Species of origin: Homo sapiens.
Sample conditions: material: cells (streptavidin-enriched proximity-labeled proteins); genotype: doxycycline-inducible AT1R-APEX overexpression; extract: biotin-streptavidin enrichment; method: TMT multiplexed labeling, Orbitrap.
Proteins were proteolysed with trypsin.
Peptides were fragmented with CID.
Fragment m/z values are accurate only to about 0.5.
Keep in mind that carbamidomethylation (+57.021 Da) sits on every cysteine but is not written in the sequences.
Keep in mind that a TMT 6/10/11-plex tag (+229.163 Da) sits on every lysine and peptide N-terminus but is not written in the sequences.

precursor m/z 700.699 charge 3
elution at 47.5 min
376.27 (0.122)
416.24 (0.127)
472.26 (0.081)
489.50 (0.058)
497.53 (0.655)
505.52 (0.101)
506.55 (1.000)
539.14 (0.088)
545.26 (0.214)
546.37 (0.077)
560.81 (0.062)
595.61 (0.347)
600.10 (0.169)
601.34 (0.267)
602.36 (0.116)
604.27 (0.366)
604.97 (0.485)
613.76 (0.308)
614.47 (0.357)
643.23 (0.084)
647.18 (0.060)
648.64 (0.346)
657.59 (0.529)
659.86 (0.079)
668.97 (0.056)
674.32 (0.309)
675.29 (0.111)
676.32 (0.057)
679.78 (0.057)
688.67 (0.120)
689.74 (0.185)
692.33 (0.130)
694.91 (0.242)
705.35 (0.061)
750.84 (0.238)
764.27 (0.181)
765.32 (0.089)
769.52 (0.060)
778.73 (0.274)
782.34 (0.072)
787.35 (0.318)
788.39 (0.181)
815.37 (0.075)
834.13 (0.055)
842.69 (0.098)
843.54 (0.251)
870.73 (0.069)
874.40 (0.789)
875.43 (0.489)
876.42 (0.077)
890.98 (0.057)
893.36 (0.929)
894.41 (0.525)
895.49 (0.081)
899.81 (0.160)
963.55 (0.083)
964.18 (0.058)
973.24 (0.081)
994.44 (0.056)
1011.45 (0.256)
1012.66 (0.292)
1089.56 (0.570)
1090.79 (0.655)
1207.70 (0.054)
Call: IEEYEPVHSLEELQR, confident
PTMs: only the fixed ones; Elemental formula: C90[13C]4H147N22[15N]O31; Monoisotopic mass: 2099.0738 Da; Share of listed intensity explained: 63%; Bond coverage: 12 of 14; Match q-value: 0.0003; Order not fixed by the main ion series: I1-E2, P6-V7
Peaks accounted for: 416.24 [y3]; 472.26 [b2]; 506.55 [y8++]; 545.26 [y4]; 546.37 [y4 13C]; 601.34 [b3]; 602.36 [b3 13C]; 604.27 [y10++]; 613.76 [b8++]; 657.59 [b9++]; 659.86 [y11-H2O++]; 668.97 [y11++]; 674.32 [y5]; 675.29 [y5 13C]; 694.91 [parent-H2O+++]; 750.84 [y12++]; 764.27 [b4]; 765.32 [b4 13C]; 778.73 [b11++]; 787.35 [y6]; 788.39 [y6 13C]; 815.37 [y13++]; 842.69 [b12++]; 874.40 [y7]; 875.43 [y7 13C]; 893.36 [b5]; 894.41 [b5 13C]; 899.81 [b13++]; 963.55 [b14++]; 994.44 [y8-NH3]; 1011.45 [y8]; 1089.56 [b7]; 1207.70 [y10]